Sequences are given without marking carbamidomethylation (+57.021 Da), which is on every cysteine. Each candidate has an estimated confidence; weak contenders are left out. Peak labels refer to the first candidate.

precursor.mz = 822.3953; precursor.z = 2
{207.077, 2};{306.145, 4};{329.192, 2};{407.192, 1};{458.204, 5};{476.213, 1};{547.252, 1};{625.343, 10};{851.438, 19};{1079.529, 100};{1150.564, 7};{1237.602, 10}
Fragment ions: 207.08 is b1, 306.15 is b2, 329.19 is y3, 407.19 is b3, 476.21 is b4-H2O, 547.25 is b5-H2O, 625.34 is y6, 851.44 is y8, 1079.53 is y10, 1150.56 is y11, 1237.60 is y12
Interpretation: [Carbamyl]-YVTSAPMPEPQAPGR
Estimated confidence: 85%
Modified residues: carbamylation on the N-terminus
Theoretical neutral mass: 1642.7773 Da
Precursor mass error: -0.8 ppm
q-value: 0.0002
Observed mass: 1642.776 Da
Order taken from the database: P6-M7, P8-E9, P10-A12, P13-R15

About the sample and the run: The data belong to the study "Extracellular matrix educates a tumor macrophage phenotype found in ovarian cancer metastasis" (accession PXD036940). Source species: Homo sapiens. Experimental condition: clinical group: ovarian cancer metastasis; extract: ECM enrichment, urea solubilization, trypsin digest. Protease: trypsin. These spectra were measured on Q Exactive.